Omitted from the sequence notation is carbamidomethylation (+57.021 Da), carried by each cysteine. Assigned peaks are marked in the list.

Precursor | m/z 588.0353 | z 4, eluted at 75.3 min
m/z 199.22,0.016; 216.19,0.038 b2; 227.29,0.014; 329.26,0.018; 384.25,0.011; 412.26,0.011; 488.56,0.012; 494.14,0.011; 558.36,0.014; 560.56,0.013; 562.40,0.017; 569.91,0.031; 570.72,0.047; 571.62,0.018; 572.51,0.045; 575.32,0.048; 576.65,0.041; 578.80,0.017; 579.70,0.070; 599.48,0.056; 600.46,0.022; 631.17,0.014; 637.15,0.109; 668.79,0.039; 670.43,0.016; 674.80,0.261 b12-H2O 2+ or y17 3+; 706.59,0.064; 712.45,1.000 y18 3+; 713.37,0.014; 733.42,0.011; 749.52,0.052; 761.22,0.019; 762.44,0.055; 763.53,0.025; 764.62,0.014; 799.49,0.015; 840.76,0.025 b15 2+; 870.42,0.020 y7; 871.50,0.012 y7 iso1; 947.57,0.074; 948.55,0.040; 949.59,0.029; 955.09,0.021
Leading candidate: SQLLYSHSLAHELAEYCEAK
Conf.: fairly confident
Formula: C103H157N27O34S; Theoretical neutral mass: 2348.1107 Da; Mass error: +0.6 ppm; Matched intensity: 54%; Taxon: Saccharomyces cerevisiae; Neutral mass: 2348.112 Da; Order not fixed by the main ion series: S1-Q2, L3-L13, A14-E15, Y16-K20

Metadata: Material from Saccharomyces cerevisiae was analysed. Experimental condition: material: mother cells; treatment: alpha-factor synchronization; time: one cell cycle after G1 release; fraction: fraction 9. The proteins underwent trypsin digestion. Acquisition instrument: LTQ Orbitrap. Expect fragment mass errors of up to 0.5 m/z.